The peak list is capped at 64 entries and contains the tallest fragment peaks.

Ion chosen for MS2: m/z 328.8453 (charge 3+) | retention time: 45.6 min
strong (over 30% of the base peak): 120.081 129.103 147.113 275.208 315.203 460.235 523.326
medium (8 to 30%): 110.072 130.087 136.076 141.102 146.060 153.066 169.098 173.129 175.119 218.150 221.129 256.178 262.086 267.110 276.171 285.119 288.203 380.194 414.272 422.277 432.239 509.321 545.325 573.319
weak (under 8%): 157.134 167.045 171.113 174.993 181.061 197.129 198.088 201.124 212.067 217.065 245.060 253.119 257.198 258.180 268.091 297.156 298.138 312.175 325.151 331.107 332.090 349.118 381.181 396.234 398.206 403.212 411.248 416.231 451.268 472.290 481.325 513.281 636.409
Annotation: immonium F at 120.081 | y1-H2O at 129.103 | y1-NH3 at 130.087 | y1 at 147.113 | b2-CH4SO at 198.088 | b2-NH3 at 245.060 | y2-H2O at 257.198 | y2-NH3 at 258.180 | b2 at 262.086 | y2 at 275.208 | b3-CH4SO at 285.119 | b3-H2O at 331.107 | b3-NH3 at 332.090 | b3 at 349.118 | b4-CH4SO at 398.206 | y3 at 422.277 | y4 at 523.326 | y5 at 636.409
Interpretation: M[Oxidation]NSLTFKK, very strong, 99%
Mods: oxidation on M1; Formula: C43H73N11O13S; Share of listed intensity explained: 43%; Backbone bonds with an ion: 6 of 7; Protein: Dedicator of cytokinesis protein 7 (DOCK7, Q96N67); Protein positions: 1381-1388; Taxon: Homo sapiens; Order not fixed by the main ion series: M1-N2

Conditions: Sample: Homo sapiens. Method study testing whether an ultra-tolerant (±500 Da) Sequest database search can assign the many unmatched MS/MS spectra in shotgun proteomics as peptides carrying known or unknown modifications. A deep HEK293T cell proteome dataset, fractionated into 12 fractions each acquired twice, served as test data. Sample conditions: strain: HEK293T; material: cells; method: Q Exactive, data-dependent MS/MS. The digestion used trypsin. Fragmentation: HCD.